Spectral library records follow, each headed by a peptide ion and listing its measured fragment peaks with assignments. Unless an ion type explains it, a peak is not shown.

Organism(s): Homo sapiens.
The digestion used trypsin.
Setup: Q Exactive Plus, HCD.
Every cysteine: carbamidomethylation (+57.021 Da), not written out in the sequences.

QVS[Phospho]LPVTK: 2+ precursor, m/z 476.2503
101.071	13	a1
129.102	72	y1-H2O
130.086	26	y1-NH3
147.113	48	y1
169.134	20	int(PV-CO)
173.128	9	int(VT-CO)
183.113	49	int(VT-H2O)
197.129	15	int(PV)
200.139	24	a2
201.122	8	int(VT)
210.124	14	b2-H2O
211.107	10	b2-NH3
222.644	7	y4^2
230.149	19	y2-H2O
248.160	79	y2
280.165	16	int(PVT-H2O)
298.177	20	int(PVT)
313.697	3	y6-H3PO4^2
347.228	7	y3
377.122	3	b3-H2O
378.105	6	b3-NH3
410.239	3	b4-H3PO4
426.271	9	y4-H2O
427.259	9	prec-H3PO4^2
444.282	100	y4
467.245	14	prec-H2O^2
626.387	29	y6-H3PO4
725.451	8	y7-H3PO4
Reliability: 99%

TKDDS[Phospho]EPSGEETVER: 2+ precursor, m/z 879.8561
175.119	17	y1
212.139	7	b2-H2O
213.122	3	b2-NH3
230.150	23	b2
231.061	2	int(DD)
304.161	6	y2
327.166	3	b3-H2O
345.177	13	b3
359.156	2	int(KDD)
442.195	2	b4-H2O
460.201	13	b4
502.234	5	y9^2
504.279	9	y4
529.226	7	b5-H3PO4
601.269	2	y11-H3PO4^2
633.317	7	y5
658.264	17	b6-H3PO4
756.247	2	b6
762.357	2	y6
780.341	11	y14-H3PO4^2
819.377	8	y7
829.339	3	y14^2
830.867	92	prec-H3PO4^2
870.852	3	prec-H2O^2
906.412	7	y8
985.461	2	y9-H2O
1003.468	100	y9
1114.502	6	y10-H2O
1132.498	8	y10
1201.546	13	y11-H3PO4
1299.500	2	y11
1316.565	16	y12-H3PO4
1414.542	2	y12
1431.591	33	y13-H3PO4
Reliability: 99%

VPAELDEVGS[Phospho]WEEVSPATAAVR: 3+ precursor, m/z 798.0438
102.055	24	imm(E)
159.091	33	imm(W)
175.119	25	y1
298.142	15	int(PAE)
343.204	32	y7^2
386.719	10	y8^2
517.310	14	y5
588.344	11	y6
685.400	100	y7
754.359	23	b7
772.431	99	y8
853.432	22	b8
871.500	31	y9
979.472	14	b10-H3PO4
1000.544	26	y10
Reliability: 99%